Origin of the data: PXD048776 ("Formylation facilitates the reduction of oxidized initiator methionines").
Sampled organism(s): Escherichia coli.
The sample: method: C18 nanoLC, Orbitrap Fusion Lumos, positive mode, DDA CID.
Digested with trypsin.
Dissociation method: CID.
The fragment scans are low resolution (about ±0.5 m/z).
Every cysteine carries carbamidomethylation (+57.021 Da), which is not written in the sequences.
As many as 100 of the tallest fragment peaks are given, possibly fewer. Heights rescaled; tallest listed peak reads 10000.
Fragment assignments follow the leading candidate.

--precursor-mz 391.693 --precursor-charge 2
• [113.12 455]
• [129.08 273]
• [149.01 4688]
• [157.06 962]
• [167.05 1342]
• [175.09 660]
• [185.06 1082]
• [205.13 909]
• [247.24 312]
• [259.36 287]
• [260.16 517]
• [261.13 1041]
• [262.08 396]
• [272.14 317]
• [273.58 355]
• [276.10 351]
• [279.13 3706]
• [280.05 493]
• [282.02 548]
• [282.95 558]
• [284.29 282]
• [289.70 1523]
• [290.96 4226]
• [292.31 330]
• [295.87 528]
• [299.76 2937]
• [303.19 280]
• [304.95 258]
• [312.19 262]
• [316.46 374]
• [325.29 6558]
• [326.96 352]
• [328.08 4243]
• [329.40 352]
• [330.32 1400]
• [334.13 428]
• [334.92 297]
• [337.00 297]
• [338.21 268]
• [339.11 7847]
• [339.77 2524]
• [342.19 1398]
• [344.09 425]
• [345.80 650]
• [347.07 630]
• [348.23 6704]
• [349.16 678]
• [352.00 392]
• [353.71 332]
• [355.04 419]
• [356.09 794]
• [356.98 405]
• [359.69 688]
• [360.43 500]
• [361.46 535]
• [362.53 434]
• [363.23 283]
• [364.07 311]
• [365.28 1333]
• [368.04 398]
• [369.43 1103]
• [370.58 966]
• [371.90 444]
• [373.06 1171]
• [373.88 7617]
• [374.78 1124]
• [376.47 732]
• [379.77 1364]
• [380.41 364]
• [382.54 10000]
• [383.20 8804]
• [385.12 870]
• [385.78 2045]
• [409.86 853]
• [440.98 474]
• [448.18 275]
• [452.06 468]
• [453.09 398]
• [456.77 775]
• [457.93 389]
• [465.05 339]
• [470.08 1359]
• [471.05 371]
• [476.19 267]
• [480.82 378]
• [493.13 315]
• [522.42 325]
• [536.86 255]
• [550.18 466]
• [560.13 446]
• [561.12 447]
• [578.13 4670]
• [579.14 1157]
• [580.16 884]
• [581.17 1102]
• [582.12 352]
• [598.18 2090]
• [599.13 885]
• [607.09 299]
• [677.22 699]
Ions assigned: 157.06 -> a2; 167.05 -> b2-H2O; 185.06 -> b2; 205.13 -> y2; 289.70 -> b5^2; 299.76 -> y5^2; 339.11 -> b6^2 or y6-H2O^2; 342.19 -> y3; 348.23 -> y6^2; 382.54 -> precursor-H2O^2; 470.08 -> y4; 471.05 -> y4 iso1; 560.13 -> b5-H2O; 561.12 -> b5-NH3; 578.13 -> b5; 579.14 -> b5 iso1; 581.17 -> y5-NH3; 582.12 -> y5-NH3 iso1; 598.18 -> y5; 599.13 -> y5 iso1
Top hit: SPQQHVS [0.99]
PTMs: none
Theoretical neutral mass: 781.3719 Da
Bond coverage: 5 of 6
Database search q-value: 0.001
From protein: Phosphatidylglycerol--prolipoprotein diacylglyceryl transferase (lgt, P60956)
Residues: 285-291
Protein's organism: Escherichia coli
Stretches of unproven order: V6-S7